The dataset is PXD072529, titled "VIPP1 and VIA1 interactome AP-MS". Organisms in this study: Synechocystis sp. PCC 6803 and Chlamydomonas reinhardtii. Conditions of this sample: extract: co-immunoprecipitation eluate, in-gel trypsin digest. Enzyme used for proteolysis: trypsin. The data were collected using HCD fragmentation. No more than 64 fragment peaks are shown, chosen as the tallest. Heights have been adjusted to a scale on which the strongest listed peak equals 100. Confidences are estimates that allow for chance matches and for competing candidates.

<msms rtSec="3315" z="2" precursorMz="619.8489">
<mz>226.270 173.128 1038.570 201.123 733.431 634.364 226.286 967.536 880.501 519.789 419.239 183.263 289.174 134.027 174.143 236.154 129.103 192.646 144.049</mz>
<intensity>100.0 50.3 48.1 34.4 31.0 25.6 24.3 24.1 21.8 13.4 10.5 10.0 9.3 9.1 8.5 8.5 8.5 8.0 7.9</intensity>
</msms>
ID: TVASFVSKPFR
Probability: 0.99
Modifications: none
Formula: C58H91N15O15
Monoisotopic mass: 1237.6819 Da
Precursor mass error: +1.1 ppm
Share of listed intensity explained: 57%
Bonds covered: 6 of 10
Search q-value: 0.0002
Protein: Uridine 5'-monophosphate synthase (CHLRE_01g048950v5, A0A2K3E7W9)
Protein's organism: Chlamydomonas reinhardtii
Order not shown by the fragments: T1-V2, S7-K8, P9-R11
What each peak is:
173.13,a2
1038.57,y9
201.12,b2
733.43,y6
634.36,y5
967.54,y8
880.50,y7
519.79,y9²⁺
419.24,y3